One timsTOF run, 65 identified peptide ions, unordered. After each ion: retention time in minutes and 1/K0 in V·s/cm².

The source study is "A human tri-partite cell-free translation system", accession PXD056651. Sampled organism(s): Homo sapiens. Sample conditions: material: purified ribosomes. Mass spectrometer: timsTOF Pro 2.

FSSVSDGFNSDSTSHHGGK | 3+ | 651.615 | 23.6 min | 0.887
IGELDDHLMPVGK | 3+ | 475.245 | 61.1 min | 0.835
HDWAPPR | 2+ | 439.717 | 20.9 min | 0.769
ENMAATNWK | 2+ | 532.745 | 30.7 min | 0.854
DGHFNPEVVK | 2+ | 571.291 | 32.6 min | 0.917
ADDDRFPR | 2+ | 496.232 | 16.9 min | 0.834
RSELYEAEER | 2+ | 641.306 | 19.3 min | 0.920
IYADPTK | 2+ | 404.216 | 18.7 min | 0.737
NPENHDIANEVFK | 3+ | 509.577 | 43.1 min | 0.754
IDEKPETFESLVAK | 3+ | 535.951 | 61.0 min | 0.839
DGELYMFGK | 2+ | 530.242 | 67.2 min | 0.817
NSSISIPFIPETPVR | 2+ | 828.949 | 96.2 min | 1.048
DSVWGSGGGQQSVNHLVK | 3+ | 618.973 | 50.4 min | 0.813
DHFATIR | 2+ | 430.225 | 21.6 min | 0.788
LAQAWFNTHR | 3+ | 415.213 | 44.4 min | 0.708
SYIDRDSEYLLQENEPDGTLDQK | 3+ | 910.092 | 67.0 min | 0.959
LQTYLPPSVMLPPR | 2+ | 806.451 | 89.0 min | 1.041
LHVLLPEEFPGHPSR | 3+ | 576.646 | 64.2 min | 0.875
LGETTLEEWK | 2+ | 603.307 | 58.2 min | 0.898
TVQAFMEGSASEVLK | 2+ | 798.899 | 74.5 min | 1.035
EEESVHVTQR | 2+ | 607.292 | 12.7 min | 0.904
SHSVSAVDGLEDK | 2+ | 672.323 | 26.8 min | 0.935
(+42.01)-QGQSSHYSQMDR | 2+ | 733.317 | 31.0 min | 0.986
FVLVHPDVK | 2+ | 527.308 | 49.6 min | 0.876
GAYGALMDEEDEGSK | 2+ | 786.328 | 45.0 min | 1.020
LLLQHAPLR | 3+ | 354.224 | 43.9 min | 0.715
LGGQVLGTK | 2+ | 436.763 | 29.2 min | 0.783
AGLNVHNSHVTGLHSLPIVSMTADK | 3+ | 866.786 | 64.9 min | 1.006
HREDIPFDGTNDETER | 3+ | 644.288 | 33.3 min | 0.887
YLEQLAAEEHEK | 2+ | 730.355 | 38.5 min | 1.031
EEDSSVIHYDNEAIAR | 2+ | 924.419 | 45.5 min | 1.097
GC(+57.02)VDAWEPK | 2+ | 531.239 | 39.3 min | 0.852
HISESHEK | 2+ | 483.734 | 0.8 min | 0.803
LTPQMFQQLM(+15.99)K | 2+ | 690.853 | 74.1 min | 0.972
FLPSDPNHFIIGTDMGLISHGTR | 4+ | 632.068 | 87.9 min | 0.887
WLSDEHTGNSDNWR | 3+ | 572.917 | 39.9 min | 0.806
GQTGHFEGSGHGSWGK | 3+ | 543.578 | 15.5 min | 0.844
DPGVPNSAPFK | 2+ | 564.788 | 47.8 min | 0.868
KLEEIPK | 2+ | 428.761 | 19.0 min | 0.835
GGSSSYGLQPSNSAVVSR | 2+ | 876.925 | 43.0 min | 1.062
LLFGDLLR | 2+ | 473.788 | 94.6 min | 0.833
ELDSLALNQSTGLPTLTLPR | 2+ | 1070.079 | 102.6 min | 1.175
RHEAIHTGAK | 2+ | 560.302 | 3.3 min | 0.863
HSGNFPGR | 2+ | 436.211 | 10.4 min | 0.746
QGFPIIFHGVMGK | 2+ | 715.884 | 81.4 min | 1.013
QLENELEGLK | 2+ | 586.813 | 53.9 min | 0.927
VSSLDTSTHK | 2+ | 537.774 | 10.5 min | 0.856
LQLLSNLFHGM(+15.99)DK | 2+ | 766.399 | 78.9 min | 1.081
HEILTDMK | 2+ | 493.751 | 26.9 min | 0.864
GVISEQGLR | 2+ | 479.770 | 34.2 min | 0.810
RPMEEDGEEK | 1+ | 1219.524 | 9.0 min | 1.519
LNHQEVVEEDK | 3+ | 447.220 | 14.2 min | 0.725
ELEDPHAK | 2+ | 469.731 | 10.1 min | 0.813
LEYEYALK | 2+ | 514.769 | 50.9 min | 0.858
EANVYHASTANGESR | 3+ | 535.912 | 13.2 min | 0.790
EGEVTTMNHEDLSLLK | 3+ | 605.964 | 61.1 min | 0.841
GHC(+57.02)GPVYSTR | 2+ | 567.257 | 12.0 min | 0.868
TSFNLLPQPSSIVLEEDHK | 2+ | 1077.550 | 88.1 min | 1.208
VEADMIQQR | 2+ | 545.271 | 29.8 min | 0.844
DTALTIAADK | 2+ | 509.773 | 42.8 min | 0.838
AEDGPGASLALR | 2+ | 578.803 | 45.4 min | 0.891
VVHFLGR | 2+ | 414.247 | 33.9 min | 0.777
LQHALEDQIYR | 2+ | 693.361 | 37.7 min | 0.951
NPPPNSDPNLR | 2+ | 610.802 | 20.3 min | 0.900
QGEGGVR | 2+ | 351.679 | 7.7 min | 0.671